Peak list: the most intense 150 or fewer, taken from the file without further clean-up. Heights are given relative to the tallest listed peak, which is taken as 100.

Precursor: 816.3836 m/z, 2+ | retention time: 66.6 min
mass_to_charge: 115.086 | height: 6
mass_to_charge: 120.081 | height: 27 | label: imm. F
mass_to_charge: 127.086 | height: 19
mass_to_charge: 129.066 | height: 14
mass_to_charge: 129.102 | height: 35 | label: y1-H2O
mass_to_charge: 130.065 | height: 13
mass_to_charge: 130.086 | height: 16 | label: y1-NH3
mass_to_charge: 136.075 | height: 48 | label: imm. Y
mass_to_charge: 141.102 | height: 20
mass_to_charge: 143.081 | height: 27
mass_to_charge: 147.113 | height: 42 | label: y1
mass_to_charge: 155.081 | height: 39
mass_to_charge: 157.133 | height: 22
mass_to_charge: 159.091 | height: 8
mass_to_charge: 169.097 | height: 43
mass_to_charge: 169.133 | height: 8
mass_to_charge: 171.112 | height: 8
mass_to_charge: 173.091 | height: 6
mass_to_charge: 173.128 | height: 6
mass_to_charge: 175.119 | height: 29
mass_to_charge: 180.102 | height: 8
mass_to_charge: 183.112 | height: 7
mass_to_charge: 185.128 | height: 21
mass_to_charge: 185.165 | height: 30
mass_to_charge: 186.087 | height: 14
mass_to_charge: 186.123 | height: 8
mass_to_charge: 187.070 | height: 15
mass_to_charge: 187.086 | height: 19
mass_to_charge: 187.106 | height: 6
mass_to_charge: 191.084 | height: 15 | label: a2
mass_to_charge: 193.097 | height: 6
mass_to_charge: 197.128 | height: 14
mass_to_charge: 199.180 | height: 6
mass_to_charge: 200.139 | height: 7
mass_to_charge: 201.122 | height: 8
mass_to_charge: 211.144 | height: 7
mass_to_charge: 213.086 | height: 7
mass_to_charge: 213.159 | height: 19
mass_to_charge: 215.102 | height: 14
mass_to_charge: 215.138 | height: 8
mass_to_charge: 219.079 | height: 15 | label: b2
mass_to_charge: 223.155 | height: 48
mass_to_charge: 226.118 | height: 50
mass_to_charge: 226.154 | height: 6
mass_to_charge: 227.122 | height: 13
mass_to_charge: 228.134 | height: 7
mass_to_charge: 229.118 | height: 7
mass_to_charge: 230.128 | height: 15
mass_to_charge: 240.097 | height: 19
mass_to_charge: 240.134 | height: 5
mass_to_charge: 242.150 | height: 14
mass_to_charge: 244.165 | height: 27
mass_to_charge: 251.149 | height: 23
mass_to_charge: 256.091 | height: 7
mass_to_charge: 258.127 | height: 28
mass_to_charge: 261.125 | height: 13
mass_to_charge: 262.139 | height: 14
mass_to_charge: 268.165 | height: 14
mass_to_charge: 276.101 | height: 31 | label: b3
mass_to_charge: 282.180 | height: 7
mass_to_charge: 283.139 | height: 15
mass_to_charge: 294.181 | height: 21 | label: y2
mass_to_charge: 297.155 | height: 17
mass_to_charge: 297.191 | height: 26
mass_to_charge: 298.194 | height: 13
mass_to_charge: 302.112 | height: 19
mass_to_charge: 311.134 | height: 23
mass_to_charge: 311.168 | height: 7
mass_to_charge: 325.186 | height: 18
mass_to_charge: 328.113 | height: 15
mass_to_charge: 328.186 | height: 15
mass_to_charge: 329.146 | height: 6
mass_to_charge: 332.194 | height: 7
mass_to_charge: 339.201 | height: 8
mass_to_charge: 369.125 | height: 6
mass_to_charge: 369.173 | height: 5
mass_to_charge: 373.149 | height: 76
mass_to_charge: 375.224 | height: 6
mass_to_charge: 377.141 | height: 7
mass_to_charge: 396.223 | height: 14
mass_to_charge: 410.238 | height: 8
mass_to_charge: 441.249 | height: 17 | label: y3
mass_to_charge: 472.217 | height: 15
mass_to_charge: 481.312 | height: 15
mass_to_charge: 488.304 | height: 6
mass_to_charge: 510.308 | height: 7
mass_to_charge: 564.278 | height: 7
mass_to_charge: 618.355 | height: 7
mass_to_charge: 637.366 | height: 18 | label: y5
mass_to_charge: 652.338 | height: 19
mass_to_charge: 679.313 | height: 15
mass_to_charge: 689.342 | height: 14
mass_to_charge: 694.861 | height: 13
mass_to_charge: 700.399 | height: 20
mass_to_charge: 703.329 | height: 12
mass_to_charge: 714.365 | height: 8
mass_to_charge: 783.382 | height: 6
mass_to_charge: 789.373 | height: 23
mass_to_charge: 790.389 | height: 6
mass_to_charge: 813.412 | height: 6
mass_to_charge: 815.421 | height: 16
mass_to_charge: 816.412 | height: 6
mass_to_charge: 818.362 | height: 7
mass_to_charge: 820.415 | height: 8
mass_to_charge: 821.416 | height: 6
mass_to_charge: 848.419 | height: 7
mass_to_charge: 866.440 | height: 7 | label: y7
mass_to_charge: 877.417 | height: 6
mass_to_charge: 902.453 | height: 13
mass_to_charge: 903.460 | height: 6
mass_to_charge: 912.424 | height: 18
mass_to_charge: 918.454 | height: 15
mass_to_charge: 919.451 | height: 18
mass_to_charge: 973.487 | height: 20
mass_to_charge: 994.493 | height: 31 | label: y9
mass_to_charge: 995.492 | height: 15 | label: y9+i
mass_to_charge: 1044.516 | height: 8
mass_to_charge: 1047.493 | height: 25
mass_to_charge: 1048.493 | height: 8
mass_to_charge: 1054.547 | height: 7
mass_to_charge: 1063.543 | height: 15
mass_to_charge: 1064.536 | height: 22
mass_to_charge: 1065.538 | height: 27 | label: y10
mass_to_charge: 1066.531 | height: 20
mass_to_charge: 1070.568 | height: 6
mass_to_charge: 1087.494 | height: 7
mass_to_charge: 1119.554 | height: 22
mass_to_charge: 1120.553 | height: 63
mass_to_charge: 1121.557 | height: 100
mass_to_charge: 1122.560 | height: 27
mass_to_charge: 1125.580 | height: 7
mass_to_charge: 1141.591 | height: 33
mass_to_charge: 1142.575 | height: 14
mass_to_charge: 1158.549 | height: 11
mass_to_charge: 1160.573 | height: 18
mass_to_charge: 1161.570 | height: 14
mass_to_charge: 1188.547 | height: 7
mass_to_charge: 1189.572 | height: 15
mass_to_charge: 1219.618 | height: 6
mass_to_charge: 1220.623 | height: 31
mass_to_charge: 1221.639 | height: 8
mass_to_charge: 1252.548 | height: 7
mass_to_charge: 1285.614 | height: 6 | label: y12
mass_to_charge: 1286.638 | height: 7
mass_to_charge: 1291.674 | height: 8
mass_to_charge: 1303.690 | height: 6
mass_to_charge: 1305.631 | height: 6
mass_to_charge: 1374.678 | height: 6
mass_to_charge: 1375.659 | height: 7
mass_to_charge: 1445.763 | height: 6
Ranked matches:
1) SMGAGYAGADNPVFFK (confidence 99%)
Mods: none | Calculated mass: 1630.7450 Da | Species: Phaeocystis antarctica
Likely also present: AWDVIETEELNGQK, 2+, precursor 816.39. Ions: y3 332.194, b3 373.149, b4 472.217, y8 918.454, y9 1047.493, y10 1160.573, y12 1374.678

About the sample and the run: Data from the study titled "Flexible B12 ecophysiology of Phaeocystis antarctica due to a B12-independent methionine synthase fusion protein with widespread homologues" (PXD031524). organism=Phaeocystis antarctica. Protease for the digest: trypsin. Instrument | Q Exactive.